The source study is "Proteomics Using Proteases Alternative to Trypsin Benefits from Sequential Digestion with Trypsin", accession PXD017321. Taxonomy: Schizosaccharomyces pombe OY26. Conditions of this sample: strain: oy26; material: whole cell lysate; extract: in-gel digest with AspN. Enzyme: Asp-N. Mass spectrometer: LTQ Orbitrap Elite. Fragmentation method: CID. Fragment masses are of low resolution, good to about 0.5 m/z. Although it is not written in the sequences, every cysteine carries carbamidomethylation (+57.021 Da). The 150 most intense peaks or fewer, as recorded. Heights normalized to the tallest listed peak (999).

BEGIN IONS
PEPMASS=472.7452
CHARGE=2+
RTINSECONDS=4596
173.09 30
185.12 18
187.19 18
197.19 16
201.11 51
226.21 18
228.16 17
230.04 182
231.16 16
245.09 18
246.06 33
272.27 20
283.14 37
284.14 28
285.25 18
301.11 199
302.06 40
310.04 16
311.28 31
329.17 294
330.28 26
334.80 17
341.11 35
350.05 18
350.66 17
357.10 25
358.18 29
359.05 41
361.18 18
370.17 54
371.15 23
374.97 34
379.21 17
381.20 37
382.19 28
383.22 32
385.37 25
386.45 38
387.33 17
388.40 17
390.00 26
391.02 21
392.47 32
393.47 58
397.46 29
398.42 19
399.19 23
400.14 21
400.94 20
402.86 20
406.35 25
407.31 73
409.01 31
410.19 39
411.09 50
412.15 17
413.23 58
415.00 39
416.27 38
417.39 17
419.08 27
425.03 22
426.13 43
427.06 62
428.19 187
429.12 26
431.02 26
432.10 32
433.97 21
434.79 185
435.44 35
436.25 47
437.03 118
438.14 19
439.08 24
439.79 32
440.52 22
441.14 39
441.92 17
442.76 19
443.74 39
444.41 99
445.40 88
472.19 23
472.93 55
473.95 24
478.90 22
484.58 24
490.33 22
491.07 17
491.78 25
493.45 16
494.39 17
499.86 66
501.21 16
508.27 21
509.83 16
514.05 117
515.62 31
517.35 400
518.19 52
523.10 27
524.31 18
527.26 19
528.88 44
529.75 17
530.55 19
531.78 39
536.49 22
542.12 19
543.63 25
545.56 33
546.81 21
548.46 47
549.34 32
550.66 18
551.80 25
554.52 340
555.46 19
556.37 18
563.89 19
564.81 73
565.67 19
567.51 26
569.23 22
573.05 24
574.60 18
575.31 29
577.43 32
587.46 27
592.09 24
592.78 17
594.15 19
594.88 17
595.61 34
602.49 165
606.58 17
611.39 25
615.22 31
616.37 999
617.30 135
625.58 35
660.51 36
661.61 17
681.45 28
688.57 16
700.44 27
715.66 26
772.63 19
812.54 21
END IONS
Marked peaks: 370.17 y3, 517.35 y4, 616.37 y5, 173.09 b2, 230.04 b3, 329.17 b4, 428.19 b5, 575.31 b6, 410.19 b5-H2O, 301.11 a4, 429.12 b5 M+1, 518.19 y4 M+1, 617.30 y5 M+1
Peptide: DGGVVFITH
Conf.: 0.99
Elemental formula: C43H65N11O13
Theoretical neutral mass: 943.4763 Da
Precursor mass error: -0.5 ppm
Bonds covered: 5 of 8
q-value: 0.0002
Organism: Schizosaccharomyces pombe
Neutral mass: 943.476 Da